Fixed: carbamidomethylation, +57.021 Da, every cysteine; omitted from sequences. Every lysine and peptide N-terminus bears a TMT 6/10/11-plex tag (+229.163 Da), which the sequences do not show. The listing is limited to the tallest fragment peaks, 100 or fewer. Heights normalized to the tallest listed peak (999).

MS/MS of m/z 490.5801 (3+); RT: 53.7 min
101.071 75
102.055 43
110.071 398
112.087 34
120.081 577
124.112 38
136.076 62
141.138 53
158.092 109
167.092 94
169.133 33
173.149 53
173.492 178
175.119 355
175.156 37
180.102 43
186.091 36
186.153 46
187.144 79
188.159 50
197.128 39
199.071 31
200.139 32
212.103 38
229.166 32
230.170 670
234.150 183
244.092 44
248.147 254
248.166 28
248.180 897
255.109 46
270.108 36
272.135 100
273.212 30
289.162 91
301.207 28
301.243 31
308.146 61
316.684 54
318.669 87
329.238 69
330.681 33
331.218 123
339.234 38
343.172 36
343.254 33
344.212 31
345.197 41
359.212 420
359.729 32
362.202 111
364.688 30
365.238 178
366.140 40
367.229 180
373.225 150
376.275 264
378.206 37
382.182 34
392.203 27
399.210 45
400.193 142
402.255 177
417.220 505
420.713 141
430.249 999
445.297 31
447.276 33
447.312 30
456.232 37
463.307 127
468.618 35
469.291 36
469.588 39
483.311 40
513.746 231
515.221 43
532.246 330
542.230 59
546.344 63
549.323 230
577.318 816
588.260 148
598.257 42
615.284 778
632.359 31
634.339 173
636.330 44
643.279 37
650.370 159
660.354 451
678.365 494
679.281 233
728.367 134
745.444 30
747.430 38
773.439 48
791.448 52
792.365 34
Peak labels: 101.07 imm Q | 102.06 imm E | 112.09 imm R-17 | 120.08 imm F | 158.09 y1-17 | 175.12 y1 | 230.17 cleaved tag | 244.09 DQ internal | 272.14 y2-17 | 289.16 y2 | 331.22 a1 | 359.21 b1 | 399.21 y3-18 | 400.19 y3-17 | 402.26 a2 | 417.22 y3 | 430.25 b2 | 515.22 y4-17 | 532.25 y4 | 549.32 a3 | 577.32 b3 | 615.28 y5-64 | 650.37 a4 | 660.35 b4-18 | 678.37 b4 | 679.28 y5 | 728.37 y6-64 | 773.44 b5-18 | 791.45 b5 | 792.37 y6
Sequence: EAFTIM(ox)DQNR, probability 0.90 / EAFTLM(ox)DQNR, probability 0.05
Elemental formula: C59[13C]4H101N16[15N]O21S
Precursor mass error: +0.1 ppm
Share of listed intensity explained: 58%
Bond coverage: 9 of 9
Measured neutral mass: 1468.718 Da
Order taken from the database: none

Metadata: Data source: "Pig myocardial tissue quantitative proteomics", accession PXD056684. This one is from Sus scrofa domesticus. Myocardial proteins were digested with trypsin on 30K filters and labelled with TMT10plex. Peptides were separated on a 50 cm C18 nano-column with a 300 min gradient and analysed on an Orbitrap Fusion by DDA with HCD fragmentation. Conditions of this sample: strain: Large White; material: myocardial tissue. Protease used: trypsin. Fragment spectra were generated by HCD and measured on Orbitrap Fusion.